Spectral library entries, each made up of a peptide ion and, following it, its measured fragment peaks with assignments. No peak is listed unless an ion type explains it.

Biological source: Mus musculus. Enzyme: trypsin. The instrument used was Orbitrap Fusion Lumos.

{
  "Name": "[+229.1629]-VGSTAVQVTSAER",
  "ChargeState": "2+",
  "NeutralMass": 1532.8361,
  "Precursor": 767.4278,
  "peaks": [[158.09,457,"y1-NH3"],[175.12,3101,"y1"],[230.17,10000,"tag ion"],[287.14,528,"y2-NH3"],[301.24,1710,"a1"],[317.15,303,"int GSTA"],[329.24,1371,"b1"],[358.17,485,"y3-NH3"],[375.20,322,"y3"],[386.26,340,"b2"],[473.29,461,"b3"],[563.28,338,"y5"],[574.34,915,"b4"],[645.38,2893,"b5"],[744.45,1434,"b6"],[758.43,348,"precursor-H2O²⁺"],[758.92,532,"precursor-H2O²⁺+i"],[790.40,409,"y7"],[872.51,1837,"b7"],[889.47,424,"y8"],[960.51,487,"y9"],[971.58,300,"b8"],[1205.61,1844,"y12"]]
}
Match probability: 99%